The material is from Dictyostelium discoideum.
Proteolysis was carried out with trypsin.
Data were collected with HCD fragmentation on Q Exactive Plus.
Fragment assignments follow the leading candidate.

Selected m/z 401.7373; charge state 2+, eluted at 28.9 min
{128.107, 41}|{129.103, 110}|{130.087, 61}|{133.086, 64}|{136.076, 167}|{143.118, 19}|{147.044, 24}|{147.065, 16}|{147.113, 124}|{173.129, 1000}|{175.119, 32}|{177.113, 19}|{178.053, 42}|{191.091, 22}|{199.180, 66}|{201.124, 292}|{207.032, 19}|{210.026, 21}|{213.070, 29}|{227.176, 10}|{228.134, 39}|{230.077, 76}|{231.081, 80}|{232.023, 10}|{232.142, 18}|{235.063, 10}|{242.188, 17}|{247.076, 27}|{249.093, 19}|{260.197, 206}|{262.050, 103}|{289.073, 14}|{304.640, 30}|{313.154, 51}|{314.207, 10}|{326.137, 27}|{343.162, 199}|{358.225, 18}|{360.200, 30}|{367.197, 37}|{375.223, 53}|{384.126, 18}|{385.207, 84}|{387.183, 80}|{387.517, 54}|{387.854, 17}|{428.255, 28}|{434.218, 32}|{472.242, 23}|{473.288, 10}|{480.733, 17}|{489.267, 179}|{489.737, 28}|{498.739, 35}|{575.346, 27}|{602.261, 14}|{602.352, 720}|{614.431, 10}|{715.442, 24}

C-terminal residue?
Lysine (K).

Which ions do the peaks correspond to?
y1	147.113
y2	260.197
y3	375.223
y4	489.267
y5	602.352
y6	715.442
y6 2+	358.225
b2	201.124
b3	314.207
b4	428.255
y1-H2O	129.103
y1-NH3	130.087
y2-H2O	242.188
y4-NH3	472.242
a2	173.129
LI-CO internal	199.180
LI internal	227.176
IN internal	228.134
ND internal	230.077
IND internal	343.162

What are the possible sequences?
- SLINDLK (99%)

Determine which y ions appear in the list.
y1, y2, y3, y4, y5 and y6.

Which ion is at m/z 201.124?
The ion at m/z 201.124 is b2, corresponding to the first 2 residues (SL), charge 1+.